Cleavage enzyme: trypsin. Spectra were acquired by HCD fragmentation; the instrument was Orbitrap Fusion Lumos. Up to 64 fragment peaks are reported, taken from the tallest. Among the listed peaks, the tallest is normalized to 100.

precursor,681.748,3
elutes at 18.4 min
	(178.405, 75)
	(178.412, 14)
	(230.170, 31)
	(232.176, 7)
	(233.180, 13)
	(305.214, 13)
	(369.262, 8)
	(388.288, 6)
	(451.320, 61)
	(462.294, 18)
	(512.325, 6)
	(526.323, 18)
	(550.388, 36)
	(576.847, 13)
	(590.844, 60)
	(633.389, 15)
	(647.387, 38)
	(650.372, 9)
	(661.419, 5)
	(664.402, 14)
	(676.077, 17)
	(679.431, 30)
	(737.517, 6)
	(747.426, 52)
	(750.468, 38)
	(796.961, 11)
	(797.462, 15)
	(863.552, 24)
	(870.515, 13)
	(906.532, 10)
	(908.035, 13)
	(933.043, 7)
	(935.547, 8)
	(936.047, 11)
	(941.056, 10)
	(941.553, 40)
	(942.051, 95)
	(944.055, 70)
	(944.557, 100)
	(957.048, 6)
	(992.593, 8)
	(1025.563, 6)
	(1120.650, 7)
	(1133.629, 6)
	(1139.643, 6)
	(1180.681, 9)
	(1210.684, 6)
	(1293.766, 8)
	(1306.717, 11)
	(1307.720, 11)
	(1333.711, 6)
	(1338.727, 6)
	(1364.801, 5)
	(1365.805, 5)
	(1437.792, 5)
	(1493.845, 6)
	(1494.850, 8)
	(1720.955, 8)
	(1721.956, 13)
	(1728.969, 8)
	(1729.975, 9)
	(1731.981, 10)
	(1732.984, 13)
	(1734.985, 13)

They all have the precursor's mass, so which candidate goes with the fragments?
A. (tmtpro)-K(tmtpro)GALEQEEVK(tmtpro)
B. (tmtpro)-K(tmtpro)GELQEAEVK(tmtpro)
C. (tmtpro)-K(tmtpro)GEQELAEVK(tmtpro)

The answer is (tmtpro)-K(tmtpro)GEQELAEVK(tmtpro), option C. b and y ions matched: 10 for A, 15 for B and 20 for C.

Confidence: very strong
Assigned peaks: 305.214 (whole tag), 369.262 (b1++), 451.320 (y1), 462.294 (b3++), 526.323 (b4++), 550.388 (y2), 590.844 (b5++), 647.387 (b6++), 661.419 (y3-H2O), 676.077 (p-NH3+++), 679.431 (y3), 737.517 (b1), 747.426 (b8++), 750.468 (y4), 796.961 (b9++), 797.462 (b9++ M+1), 863.552 (y5), 992.593 (y6), 1120.650 (y7), 1180.681 (b5), 1293.766 (b6), 1306.717 (y9), 1307.720 (y9 M+1), 1364.801 (b7), 1365.805 (b7 M+1), 1493.845 (b8), 1494.850 (b8 M+1)